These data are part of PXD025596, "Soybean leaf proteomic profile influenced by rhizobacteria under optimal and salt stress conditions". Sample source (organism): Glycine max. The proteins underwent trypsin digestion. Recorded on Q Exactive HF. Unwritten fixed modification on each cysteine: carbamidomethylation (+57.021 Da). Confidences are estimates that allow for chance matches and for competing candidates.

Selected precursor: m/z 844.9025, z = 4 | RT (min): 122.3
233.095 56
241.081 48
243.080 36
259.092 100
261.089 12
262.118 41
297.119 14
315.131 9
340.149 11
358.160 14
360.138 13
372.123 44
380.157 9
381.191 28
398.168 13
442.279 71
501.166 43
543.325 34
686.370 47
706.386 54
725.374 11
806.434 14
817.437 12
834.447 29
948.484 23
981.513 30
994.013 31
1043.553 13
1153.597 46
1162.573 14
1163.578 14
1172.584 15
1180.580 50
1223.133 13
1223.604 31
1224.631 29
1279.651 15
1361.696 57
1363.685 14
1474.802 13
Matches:
- EMEEVEGQTEEVIFDHLHATAFQYTPLGR: 0.99
Explained intensity: 76%
Cleavages seen: 15 of 28
Neutral mass: 3375.581 Da
Order not shown by the fragments: E1-M2, E3-Q8, I13-D15, T20-A21, P26-R29
Peak annotations:
233.095,a2
241.081,int. EE-H2O
243.080,b2-H2O
259.092,int. EE
261.089,b2
297.119,int. EGQ-H2O
315.131,int. EGQ
340.149,int. EEV-H2O
358.160,int. EEV
360.138,int. TEE
372.123,b3-H2O
381.191,int. HATA
442.279,y4
501.166,b4-H2O
543.325,y5
706.386,y6
806.434,y14++
834.447,y7
981.513,y8
994.013,y17++
1043.553,y18++
1153.597,y10
1163.578,y20-H2O++
1172.584,y20++
1223.133,y21++
1224.631,y11
1361.696,y12
1474.802,y13
Probably mixed in: GFGFVTMSTIEELEK (2+), giving b3 262.118, y8 948.484, y10 1180.580, y11 1279.651